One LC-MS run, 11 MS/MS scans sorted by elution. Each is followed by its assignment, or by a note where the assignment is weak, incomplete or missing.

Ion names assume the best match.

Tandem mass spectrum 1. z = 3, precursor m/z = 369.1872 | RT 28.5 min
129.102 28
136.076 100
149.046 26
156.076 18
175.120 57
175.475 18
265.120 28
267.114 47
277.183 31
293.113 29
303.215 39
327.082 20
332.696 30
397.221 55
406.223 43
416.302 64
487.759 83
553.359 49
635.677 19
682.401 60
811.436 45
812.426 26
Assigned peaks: 175.120 [y1], 303.215 [y2], 416.302 [y3], 553.359 [y4], 277.183 [y4^2+], 682.401 [y5], 811.436 [y6], 406.223 [y6^2+], 487.759 [y7^2+], 332.696 [y5-H2O^2+], 397.221 [y6-H2O^2+], 267.114 [a2], 265.120 [internal YE-CO], 293.113 [internal YE], 136.076 [Imm-Y]
Proposed sequence: MYEEHLKR
Certainty: 0.99
Modifications: none; Formula: C48H76N14O14S; Observed mass: 1104.540 Da

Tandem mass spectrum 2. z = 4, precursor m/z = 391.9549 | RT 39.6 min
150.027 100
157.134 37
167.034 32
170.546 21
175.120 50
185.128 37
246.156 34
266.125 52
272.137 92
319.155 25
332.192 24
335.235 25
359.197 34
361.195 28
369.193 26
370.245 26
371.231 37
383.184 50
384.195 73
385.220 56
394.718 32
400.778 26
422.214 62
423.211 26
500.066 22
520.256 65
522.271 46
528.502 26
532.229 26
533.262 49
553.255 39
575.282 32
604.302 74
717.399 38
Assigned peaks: 272.137 [b2], 385.220 [b3], 522.271 [b4], 319.155 [b5^2+], 383.184 [b6^2+], 370.245 [y3-H2O], 371.231 [y3-NH3]
Proposed sequence: RDLHDQFQHQLK
Certainty: 0.45
Observed mass: 1563.790 Da

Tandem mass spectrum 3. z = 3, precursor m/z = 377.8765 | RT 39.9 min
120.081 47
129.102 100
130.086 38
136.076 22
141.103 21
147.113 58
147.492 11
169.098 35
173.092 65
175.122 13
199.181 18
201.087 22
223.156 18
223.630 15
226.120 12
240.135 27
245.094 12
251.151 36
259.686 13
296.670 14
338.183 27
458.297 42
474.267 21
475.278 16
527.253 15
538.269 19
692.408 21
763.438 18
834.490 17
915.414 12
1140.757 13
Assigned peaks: 147.113 [y1], 458.297 [y4], 692.408 [y6], 763.438 [y7], 834.490 [y8], 201.087 [b2], 129.102 [y1-H2O], 130.086 [y1-NH3], 173.092 [a2], 240.135 [internal PAA]
Proposed sequence: AEPAAPHPTLK
Certainty: 0.95
Modifications: none; Formula: C51H82N14O15; Observed mass: 1130.608 Da

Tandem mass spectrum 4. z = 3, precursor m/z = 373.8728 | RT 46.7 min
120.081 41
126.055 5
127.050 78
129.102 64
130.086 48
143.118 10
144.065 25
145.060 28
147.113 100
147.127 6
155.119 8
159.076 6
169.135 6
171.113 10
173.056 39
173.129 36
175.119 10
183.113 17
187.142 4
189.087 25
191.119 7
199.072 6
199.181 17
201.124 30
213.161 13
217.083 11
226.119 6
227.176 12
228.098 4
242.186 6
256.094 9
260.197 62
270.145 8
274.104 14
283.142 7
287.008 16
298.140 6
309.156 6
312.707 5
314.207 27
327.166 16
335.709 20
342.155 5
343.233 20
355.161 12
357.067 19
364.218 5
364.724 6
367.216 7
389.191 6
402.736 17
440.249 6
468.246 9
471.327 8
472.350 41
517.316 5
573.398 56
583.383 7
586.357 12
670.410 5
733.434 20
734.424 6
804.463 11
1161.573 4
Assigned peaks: 147.113 [y1], 343.233 [y3], 471.327 [y4], 586.357 [y5], 733.434 [y6], 367.216 [y6^2+], 804.463 [y7], 402.736 [y7^2+], 217.083 [b2], 389.191 [b7^2+], 129.102 [y1-H2O], 130.086 [y1-NH3], 199.072 [b2-H2O], 298.140 [b3-H2O], 189.087 [a2], 440.249 [internal DKPV], 120.081 [Imm-F]
Proposed sequence: DTVAFDKPVK
Certainty: 0.99
Modifications: none; Formula: C51H82N12O16; Observed mass: 1118.597 Da

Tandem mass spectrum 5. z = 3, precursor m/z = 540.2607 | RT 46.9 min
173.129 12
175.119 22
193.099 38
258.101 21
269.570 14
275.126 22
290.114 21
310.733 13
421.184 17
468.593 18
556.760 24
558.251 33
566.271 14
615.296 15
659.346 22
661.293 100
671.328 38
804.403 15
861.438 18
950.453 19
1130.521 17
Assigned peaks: 175.119 [y1], 421.184 [y3], 558.251 [y4], 671.328 [y5], 1130.521 [y9], 615.296 [y10^2+], 556.760 [y9-H2O^2+]
Proposed sequence: FNQVESDKLHMDR
Certainty: 0.99
Modifications: none; Formula: C68H107N21O23S; Observed mass: 1617.760 Da

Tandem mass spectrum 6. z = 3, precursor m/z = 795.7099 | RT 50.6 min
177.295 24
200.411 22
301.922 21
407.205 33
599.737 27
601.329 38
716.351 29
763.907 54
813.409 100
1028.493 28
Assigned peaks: 601.329 [y5], 716.351 [y6], 1028.493 [y10], 813.409 [b7], 407.205 [b7^2+]
Proposed sequence: QLEEGQKGQEETSGAPDLSPER
Certainty: 0.60
Observed mass: 2384.108 Da

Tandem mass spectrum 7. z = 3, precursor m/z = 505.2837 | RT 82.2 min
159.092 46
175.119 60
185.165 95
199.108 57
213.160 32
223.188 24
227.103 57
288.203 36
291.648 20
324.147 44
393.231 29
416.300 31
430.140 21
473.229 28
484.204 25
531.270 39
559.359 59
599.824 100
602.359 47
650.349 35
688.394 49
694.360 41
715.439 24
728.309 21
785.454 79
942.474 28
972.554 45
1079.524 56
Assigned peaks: none
Proposed sequence: unassigned
Observed mass: 1512.829 Da

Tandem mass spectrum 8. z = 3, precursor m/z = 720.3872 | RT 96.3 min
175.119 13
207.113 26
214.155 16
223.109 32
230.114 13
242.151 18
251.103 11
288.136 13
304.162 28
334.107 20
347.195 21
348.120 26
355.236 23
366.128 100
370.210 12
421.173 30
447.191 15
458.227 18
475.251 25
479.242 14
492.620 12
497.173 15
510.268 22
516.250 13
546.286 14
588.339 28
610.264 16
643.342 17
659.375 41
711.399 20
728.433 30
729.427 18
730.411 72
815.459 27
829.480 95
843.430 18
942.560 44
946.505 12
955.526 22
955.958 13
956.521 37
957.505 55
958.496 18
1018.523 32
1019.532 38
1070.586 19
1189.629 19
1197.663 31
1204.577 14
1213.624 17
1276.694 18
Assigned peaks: none
Proposed sequence: none found
Observed mass: 2158.140 Da
Part of the spectrum fits: YSDMIVAAIQAEK/2 at m/z 719.87, with 251.103 [b2], 347.195 [y3], 366.128 [b3], 475.251 [y4], 497.173 [b4], 588.339 [y5], 659.375 [y6], 730.411 [y7], 829.480 [y8], 942.560 [y9]

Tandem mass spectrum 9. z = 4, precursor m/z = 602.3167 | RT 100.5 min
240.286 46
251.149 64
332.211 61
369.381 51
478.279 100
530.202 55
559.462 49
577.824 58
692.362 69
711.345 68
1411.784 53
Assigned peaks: 251.149 [b2], 478.279 [b4], 692.362 [b6], 332.211 [b3-H2O]
Proposed sequence: HLVQVDFGNIEIIHSQDLSNK
Certainty: 0.35
Observed mass: 2405.238 Da

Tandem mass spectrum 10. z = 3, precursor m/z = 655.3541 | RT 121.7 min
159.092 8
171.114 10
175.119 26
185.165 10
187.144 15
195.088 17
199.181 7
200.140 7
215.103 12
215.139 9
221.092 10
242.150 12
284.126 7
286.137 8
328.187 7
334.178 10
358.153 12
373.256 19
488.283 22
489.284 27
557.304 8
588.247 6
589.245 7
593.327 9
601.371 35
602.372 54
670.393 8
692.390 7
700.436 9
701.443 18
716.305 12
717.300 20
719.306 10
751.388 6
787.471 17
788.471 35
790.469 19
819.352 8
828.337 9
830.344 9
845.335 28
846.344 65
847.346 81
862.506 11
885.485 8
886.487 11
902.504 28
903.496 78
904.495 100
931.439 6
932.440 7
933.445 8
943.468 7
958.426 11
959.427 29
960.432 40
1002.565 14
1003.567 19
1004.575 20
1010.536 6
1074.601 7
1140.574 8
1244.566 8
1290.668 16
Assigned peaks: 557.304 [y5], 670.393 [y6], 904.495 [y8], 1074.601 [y10], 1290.668 [y12], 221.092 [b2], 334.178 [b3], 886.487 [y8-H2O], 593.327 [y11-H2O^2+]
Proposed sequence: YGLLQVSEGLSFLHSSVK
Certainty: 0.90
Modifications: none; Formula: C90H142N22O27; Observed mass: 1963.040 Da

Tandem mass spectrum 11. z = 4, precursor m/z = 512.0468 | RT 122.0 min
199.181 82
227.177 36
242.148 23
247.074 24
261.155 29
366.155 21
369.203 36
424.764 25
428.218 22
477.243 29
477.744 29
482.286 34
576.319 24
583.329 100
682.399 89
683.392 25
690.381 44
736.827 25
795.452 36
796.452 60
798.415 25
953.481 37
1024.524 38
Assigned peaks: 369.203 [y3], 482.286 [y4], 583.329 [y5], 682.399 [y6], 227.177 [b2], 424.764 [y8-H2O^2+], 199.181 [a2]
Proposed sequence: LLPELRDWGVALVTLHGR
Certainty: 0.90
Modifications: none; Formula: C94H153N27O24; Observed mass: 2044.158 Da

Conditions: Species of origin: Mus musculus. The digest was prepared with trypsin. The measurements used Orbitrap Exploris 480 as the mass spectrometer and HCD for fragmentation.